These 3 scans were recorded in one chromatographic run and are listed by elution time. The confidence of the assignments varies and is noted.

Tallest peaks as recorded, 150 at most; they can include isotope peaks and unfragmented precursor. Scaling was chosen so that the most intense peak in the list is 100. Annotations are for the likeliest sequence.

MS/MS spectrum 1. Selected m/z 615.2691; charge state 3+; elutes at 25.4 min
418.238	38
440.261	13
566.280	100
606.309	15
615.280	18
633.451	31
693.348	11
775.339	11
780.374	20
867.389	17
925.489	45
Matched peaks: 418.238 = y4; 606.309 = y6; 693.348 = y7; 780.374 = y8; 867.389 = y9
Peptide call: DAPTS[Phospho]PASVASSSSTPSSK, 40% or DAPTSPASVAS[Phospho]SSSTPSSK, 20% or DAPTSPAS[Phospho]VASSSSTPSSK, 20% or DAPT[Phospho]SPASVASSSSTPSSK, 5%
Neutral mass: 1842.785 Da

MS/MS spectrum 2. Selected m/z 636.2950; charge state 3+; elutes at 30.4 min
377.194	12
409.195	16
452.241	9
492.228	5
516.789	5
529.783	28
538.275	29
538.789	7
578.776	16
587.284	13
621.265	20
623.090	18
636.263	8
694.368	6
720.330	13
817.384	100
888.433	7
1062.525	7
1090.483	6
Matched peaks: 377.194 = y3; 409.195 = y7++; 492.228 = y4; 621.265 = b5; 720.330 = y6; 817.384 = y7; 888.433 = y8; 1090.483 = b10
Peptide call: VTRS[Phospho]PPETAAPVEDMAR, 65% or VTRSPPET[Phospho]AAPVEDMAR, 10% or VT[Phospho]RSPPETAAPVEDMAR, 10%
Neutral mass: 1905.863 Da

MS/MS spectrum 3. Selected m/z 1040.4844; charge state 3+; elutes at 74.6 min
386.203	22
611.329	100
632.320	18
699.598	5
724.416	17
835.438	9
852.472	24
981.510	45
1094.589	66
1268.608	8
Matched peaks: 611.329 = y5; 724.416 = y6; 835.438 = y7-NH3; 852.472 = y7; 981.510 = y8; 1094.589 = y9
Peptide call: VADPVDSSNLDTC[Carbamidomethyl]GSIS[Phospho]QVIEQLPQPNR, 40% or VADPVDSSNLDTC[Carbamidomethyl]GS[Phospho]ISQVIEQLPQPNR, 10%
Neutral mass: 3118.431 Da

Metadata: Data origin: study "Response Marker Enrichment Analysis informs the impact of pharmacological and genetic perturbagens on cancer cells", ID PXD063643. Derived from Homo sapiens. Enzyme: trypsin. Acquisition was done on Q Exactive.